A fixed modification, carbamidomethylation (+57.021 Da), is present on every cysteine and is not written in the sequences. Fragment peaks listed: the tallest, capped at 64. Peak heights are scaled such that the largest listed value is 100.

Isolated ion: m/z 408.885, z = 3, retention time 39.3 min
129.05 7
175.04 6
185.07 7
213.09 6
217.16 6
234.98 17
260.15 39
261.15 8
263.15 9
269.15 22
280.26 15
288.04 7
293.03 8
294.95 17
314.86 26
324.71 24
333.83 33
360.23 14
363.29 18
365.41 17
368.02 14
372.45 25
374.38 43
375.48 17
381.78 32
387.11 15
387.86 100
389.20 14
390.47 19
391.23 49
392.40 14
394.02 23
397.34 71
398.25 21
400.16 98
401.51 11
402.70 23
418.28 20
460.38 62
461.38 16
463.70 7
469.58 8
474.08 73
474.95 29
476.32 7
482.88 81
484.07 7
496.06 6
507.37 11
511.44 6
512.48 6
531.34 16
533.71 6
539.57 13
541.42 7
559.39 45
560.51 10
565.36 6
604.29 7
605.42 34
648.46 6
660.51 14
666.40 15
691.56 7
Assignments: 260.15 (y_2 +LK), 389.20 (y_3 +E), 460.38 (y_4 +A), 559.39 (y_5 +V), 280.26 (y_5++), 660.51 (y_6 +T), 539.57 (y_9++ +NRF), 418.28 (b_3 +M[+15.9949]NR), 565.36 (b_4 +F), 666.40 (b_5 +T), 333.83 (b_5++), 541.42 (y_5-H2O), 374.38 (b_6-H2O++), 461.38 (y_4 iso1), 560.51 (y_5 iso1)
Candidate peptides:
  M[+15.9949]NRFTVAELK | 0.99
Formula: C53H89N15O16S; Monoisotopic mass: 1223.6332 Da; Share of listed intensity explained: 25%; Bond coverage: 7 of 9; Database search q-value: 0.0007; Protein match: Splicing factor 3B subunit 2 (SF3B2, Q13435); Residues: 457-466; Protein's organism: Homo sapiens; Stretches of unproven order: N2-R3, L9-K10

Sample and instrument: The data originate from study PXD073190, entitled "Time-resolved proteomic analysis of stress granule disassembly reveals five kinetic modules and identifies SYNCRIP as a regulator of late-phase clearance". Derived from Homo sapiens. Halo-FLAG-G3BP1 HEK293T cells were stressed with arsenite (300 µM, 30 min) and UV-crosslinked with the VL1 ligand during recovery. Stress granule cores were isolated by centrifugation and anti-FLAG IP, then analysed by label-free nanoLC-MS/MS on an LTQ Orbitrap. Conditions of this sample: strain: HEK293T; material: stress granule cores (cells); genotype: Halo-FLAG-G3BP1 expression; treatment: sodium arsenite stress then recovery, VL1 UV crosslinking; dose: 300 µM arsenite, 30 min; extract: anti-FLAG immunoprecipitation of G3BP1-proximal proteins. Proteins were digested with trypsin. The fragmentation method was CID, and the measurements were made on LTQ Orbitrap. MS2 resolution: low (0.5 m/z tolerance).